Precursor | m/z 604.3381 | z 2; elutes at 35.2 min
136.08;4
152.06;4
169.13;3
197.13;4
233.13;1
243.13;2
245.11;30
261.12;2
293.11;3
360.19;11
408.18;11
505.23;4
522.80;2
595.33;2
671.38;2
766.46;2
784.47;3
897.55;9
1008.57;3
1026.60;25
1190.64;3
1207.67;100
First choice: KEREKILEY
Confidence in the match: very high
Modified residues: none
Chemical formula: C54H90N14O17
Calculated mass: 1206.6608 Da
Bond coverage: 4 of 8
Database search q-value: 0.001
Protein: Desmoplakin (DSP, P15924)
Location: 423-431
Species: Homo sapiens
Precursor neutral mass: 1206.662 Da
What each peak is: 136.08: immonium Y | 293.11: y2-H2O | 595.33: precursor-H2O++ | 671.38: b5 | 766.46: b6-H2O | 784.47: b6 | 897.55: b7 | 1008.57: b8-H2O | 1026.60: b8 | 1207.67: precursor

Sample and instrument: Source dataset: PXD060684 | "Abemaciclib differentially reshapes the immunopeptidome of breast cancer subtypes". Sample origin: Homo sapiens. Recorded for this sample: strain: CAMA-1; material: cell line; health: breast adenocarcinoma (HR+); treatment: abemaciclib. The experiment did not involve protease digestion of the sample. The instrument was LTQ FT.